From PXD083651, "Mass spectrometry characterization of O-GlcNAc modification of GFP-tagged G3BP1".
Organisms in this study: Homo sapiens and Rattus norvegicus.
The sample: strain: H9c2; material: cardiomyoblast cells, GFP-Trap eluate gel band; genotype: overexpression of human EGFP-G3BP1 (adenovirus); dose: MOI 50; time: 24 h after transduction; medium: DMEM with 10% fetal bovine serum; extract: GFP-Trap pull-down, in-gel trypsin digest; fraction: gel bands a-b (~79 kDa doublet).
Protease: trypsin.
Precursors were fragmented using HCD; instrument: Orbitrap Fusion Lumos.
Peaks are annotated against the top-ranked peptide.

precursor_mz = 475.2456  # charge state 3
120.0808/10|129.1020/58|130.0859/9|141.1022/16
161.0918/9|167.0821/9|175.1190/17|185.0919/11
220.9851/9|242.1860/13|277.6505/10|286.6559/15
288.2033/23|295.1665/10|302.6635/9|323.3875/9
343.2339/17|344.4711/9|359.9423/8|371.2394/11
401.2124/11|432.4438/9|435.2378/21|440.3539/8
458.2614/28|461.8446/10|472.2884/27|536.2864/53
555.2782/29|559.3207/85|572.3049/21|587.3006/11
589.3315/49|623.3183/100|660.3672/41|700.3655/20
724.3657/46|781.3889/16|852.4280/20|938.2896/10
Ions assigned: {"y1": 175.1190, "b2": 242.1860, "b5-H2O^2": 277.6505, "b5^2": 286.6559, "y2": 288.2033, "b3": 343.2339, "y3-CH4SO": 371.2394, "b7^2": 401.2124, "y3": 435.2378, "b4": 458.2614, "y4-CH4SO": 472.2884, "y4": 536.2864, "b5-NH3": 555.2782, "y5-CH4SO": 559.3207, "b5": 572.3049, "y5": 623.3183, "y6-CH4SO": 660.3672, "b6": 700.3655, "y6": 724.3657, "y7": 852.4280}
Call: KLTDNQTSTM[Oxidation]IR
Confidence: very strong, 99%
Alternatives: nothing close
Chemical formula: C57H102N18O22S
Intensity explained: 68%
Backbone bonds with an ion: 10 of 11
Neutral mass: 1422.715 Da
Order not fixed by the main ion series: K1-L2